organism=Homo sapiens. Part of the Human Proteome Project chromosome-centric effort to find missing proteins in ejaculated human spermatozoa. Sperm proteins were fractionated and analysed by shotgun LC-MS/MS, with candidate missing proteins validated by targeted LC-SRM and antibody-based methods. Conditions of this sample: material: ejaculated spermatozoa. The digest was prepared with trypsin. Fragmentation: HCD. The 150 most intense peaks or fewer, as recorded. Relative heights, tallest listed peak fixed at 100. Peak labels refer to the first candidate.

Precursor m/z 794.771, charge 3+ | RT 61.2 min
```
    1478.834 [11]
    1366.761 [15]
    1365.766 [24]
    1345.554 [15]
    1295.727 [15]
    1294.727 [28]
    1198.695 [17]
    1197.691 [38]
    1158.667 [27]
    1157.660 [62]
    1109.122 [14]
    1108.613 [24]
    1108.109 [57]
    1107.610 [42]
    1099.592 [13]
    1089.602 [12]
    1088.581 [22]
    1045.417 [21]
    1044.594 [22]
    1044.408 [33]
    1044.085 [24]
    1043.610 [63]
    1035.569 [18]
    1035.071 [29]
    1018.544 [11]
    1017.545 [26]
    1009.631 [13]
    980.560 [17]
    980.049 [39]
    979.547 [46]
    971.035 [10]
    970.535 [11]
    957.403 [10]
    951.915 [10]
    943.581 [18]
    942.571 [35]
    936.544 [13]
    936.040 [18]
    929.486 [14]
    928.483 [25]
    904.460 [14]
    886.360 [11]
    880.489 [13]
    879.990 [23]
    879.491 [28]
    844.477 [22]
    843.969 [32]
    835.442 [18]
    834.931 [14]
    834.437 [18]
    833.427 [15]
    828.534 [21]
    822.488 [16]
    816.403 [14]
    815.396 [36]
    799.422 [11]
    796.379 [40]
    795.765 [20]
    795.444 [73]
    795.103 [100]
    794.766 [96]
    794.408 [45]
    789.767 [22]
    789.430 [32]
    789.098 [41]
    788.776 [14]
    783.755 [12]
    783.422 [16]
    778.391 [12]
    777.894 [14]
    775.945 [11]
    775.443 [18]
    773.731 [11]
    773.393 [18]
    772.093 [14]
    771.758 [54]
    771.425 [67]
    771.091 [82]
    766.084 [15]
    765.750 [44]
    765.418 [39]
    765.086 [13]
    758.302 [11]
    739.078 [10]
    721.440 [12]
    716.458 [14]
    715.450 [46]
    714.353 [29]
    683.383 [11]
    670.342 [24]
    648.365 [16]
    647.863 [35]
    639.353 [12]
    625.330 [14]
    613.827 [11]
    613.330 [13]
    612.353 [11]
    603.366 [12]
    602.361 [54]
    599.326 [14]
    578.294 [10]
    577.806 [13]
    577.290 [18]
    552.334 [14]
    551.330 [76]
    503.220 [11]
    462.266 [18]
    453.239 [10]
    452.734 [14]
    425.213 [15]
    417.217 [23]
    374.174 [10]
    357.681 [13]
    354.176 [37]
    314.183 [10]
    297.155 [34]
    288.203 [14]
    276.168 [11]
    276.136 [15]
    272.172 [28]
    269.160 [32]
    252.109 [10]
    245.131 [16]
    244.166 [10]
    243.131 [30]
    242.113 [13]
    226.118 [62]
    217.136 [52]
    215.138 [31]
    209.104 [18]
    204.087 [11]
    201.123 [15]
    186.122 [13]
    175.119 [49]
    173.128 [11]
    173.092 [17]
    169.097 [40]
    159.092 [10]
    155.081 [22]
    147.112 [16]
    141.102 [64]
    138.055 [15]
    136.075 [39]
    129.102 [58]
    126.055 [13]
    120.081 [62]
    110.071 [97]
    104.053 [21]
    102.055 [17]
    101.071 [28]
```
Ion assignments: 175.119 (y(1) +R), 288.203 (y(2) +L), 602.361 (y(5) +SLN), 715.450 (y(6) +I), 828.534 (y(7) +L), 942.571 (y(8) +N), 1043.610 (y(9) +T), 1157.660 (y(10) +N), 1294.727 (y(11) +H), 647.863 (y(11)^2), 1365.766 (y(12) +A), 683.383 (y(12)^2), 1478.834 (y(13) +L), 775.443 (y(14)^2 +A), 843.969 (y(15)^2 +H), 879.491 (y(16)^2 +A), 936.040 (y(17)^2 +L), 979.547 (y(18)^2 +S), 1107.610 (y(21)^2 +GAQ), 771.091 (y(22)^3 +P), 169.097 (b(2) +AP), 226.118 (b(3) +G), 297.155 (b(4) +A), 425.213 (b(5) +Q), 625.330 (b(7) +SL), 833.427 (b(9) +AH), 417.217 (b(9)^2), 904.460 (b(10) +A), 452.734 (b(10)^2), 1017.545 (b(11) +L), 1088.581 (b(12) +A), 613.330 (b(13)^2 +H), 670.342 (b(14)^2 +N), 777.894 (b(16)^2 +TN), 834.437 (b(17)^2 +L), 639.353 (y(11)-17^2), 970.535 (y(18)-18^2), 1035.071 (y(19)-17^2), 141.102 (a(2)), 269.160 (a(4)), 788.776 (precursor-18^3), 789.098 (precursor-17^3), 794.766 (precursor^3), 155.081 (int. PG), 173.128 (int. SL-28), 201.123 (int. SL), 209.104 (int. AH), 252.109 (int. HN), 354.176 (int. PGAQ), 101.071 (Q immonium), 110.071 (H immonium), 453.239 (b(10)^2 isotope), 603.366 (y(5) isotope), 613.827 (b(13)^2 isotope), 648.365 (y(11)^2 isotope), 716.458 (y(6) isotope), 771.425 (y(22)^3 isotope), 771.758 (y(22)^3 2nd isotope), 772.093 (y(22)^3 3rd isotope), 775.945 (y(14)^2 isotope), 778.391 (b(16)^2 isotope), 789.430 (precursor-17^3 isotope), 789.767 (precursor-17^3 2nd isotope), 795.103 (precursor^3 isotope), 795.444 (precursor^3 2nd isotope), 834.931 (b(17)^2 isotope), 844.477 (y(15)^2 isotope), 879.990 (y(16)^2 isotope), 880.489 (y(16)^2 2nd isotope), 936.544 (y(17)^2 isotope), 943.581 (y(8) isotope), 971.035 (y(18)-18^2 isotope), 980.049 (y(18)^2 isotope), 1018.544 (b(11) isotope), 1035.569 (y(19)-17^2 isotope), 1108.109 (y(21)^2 isotope), 1108.613 (y(21)^2 2nd isotope), 1109.122 (y(21)^2 3rd isotope), 1158.667 (y(10) isotope), 1295.727 (y(11) isotope), 1366.761 (y(12) isotope)
Candidate: APGAQSLAHALAHNTNLISLNLR, probability 0.99
Mods: none
Monoisotopic mass: 2381.2928 Da
Share of listed intensity explained: 62%
Backbone bonds with an ion: 20 of 22
Protein: Dynein regulatory complex subunit 5 (TCTE1, Q5JU00)
Measured neutral mass: 2381.291 Da
Stretches of unproven order: S19-N21
Likely co-fragmented peptide: MLEEIM[+15.9949]KYEASILTHDSSIR [z=3] - 245.131 (b(2)), 374.174 (b(3)), 462.266 (y(4)), 503.220 (b(4)), 577.290 (y(5)), 714.353 (y(6)), 815.396 (y(7)), 928.483 (y(8))